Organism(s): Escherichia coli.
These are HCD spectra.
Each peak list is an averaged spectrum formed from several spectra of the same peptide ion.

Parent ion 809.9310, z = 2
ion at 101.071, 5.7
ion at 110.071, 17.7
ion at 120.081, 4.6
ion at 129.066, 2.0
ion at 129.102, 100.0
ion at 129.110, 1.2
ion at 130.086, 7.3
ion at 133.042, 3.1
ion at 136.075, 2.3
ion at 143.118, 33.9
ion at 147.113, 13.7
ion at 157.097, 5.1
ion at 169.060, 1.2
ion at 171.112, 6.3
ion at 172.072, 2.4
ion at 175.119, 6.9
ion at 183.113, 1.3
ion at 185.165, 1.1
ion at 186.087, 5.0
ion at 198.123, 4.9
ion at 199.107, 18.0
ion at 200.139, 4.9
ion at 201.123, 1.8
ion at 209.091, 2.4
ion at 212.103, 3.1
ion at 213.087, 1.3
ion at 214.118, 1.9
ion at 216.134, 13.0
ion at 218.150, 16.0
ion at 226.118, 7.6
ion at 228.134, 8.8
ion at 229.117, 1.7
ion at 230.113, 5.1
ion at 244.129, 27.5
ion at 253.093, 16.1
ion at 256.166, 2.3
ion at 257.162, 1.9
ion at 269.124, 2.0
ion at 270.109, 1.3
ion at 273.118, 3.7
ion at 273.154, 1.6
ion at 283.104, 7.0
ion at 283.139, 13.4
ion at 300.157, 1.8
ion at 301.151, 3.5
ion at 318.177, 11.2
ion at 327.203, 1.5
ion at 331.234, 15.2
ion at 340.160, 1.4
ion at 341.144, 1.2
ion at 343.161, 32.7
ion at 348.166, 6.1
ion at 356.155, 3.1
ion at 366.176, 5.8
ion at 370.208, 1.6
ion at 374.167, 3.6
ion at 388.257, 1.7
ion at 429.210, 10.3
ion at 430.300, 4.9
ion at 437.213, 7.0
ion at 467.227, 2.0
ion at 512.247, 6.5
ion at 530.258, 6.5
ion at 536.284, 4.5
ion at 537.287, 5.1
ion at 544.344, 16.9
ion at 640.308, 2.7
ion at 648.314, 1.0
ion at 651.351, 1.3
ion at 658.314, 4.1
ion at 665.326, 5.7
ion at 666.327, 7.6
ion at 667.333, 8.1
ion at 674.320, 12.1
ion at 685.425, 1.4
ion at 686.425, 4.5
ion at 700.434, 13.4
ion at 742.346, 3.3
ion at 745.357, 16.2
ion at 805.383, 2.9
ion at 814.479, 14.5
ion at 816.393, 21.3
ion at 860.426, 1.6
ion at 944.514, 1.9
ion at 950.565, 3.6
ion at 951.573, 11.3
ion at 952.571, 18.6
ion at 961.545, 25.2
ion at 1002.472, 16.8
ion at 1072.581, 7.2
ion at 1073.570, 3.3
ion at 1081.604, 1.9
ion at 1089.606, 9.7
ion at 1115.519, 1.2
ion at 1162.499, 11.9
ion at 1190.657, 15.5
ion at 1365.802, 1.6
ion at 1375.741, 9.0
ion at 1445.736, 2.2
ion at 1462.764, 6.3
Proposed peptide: (+57.02)-VSGQTQFNGVNVLAK, 0.99
Modified residues: carbamidomethylation on the N-terminus
Protein match: Flagellin (fliC, P04949)
Taxon: Escherichia coli
Fragment annotation:
129.102 a1
244.129 b2
961.545 y9
544.344 y5
218.150 y2
1190.657 y11
331.234 y3
814.479 y8
147.113 y1
700.434 y7
283.139 b3-H2O
216.134 a2
429.210 b4
1089.606 y10
1375.741 y13
226.118 b2-H2O
130.086 y1-NH3
1072.581 y10-NH3
512.247 b5-H2O
530.258 b5
1462.764 y14
101.071 Imm-Q
230.113 QT internal
157.097 b1
186.087 GQ internal
200.139 y2-H2O
430.300 y4
120.081 Imm-F
658.314 b6
273.118 SGQ internal
374.167 SGQT internal
301.151 b3
1073.570 y10-NH3 iso1
212.103 QT-H2O internal
805.383 b7
640.308 b6-H2O
172.072 NG internal
1445.736 y14-NH3
214.118 VN internal
944.514 y9-NH3
201.123 y2-NH3
273.154 a3
370.208 GVNV internal
327.203 NVL internal
651.351 y12-NH3++